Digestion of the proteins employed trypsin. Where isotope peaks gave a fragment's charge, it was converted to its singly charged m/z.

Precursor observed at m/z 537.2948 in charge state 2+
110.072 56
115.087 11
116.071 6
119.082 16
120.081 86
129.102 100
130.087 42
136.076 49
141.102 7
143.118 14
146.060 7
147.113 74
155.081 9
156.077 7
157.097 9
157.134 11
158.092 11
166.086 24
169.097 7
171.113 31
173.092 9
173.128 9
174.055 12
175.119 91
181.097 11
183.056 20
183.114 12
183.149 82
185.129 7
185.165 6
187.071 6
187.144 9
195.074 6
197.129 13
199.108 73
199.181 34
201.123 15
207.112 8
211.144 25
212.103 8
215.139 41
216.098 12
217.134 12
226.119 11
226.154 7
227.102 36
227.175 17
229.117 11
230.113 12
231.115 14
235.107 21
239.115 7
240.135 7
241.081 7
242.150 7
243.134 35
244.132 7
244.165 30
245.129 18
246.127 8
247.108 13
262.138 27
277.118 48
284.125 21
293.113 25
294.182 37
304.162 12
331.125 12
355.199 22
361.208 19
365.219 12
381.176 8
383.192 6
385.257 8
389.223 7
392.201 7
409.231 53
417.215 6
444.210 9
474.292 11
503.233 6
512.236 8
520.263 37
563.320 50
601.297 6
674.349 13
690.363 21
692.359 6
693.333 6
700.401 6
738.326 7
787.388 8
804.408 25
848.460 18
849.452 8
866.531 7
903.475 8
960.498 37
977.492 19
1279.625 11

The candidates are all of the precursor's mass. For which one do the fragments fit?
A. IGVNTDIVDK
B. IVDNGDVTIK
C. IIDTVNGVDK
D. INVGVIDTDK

A: IGVNTDIVDK. Compare the matched b and y ions: 9 for A, 2 for B, 5 for C and 4 for D.

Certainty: secure
Peak assignments:
- 129.102: y1-H2O+
- 130.087: y1-NH3+
- 143.118: a2+
- 147.113: y1+
- 171.113: b2+
- 244.132: y2-H2O+
- 262.138: y2+
- 361.208: y3+
- 474.292: y4+
- 690.363: y6+
- 787.388: y7-NH3+
- 804.408: y7+
- 903.475: y8+
- 960.498: y9+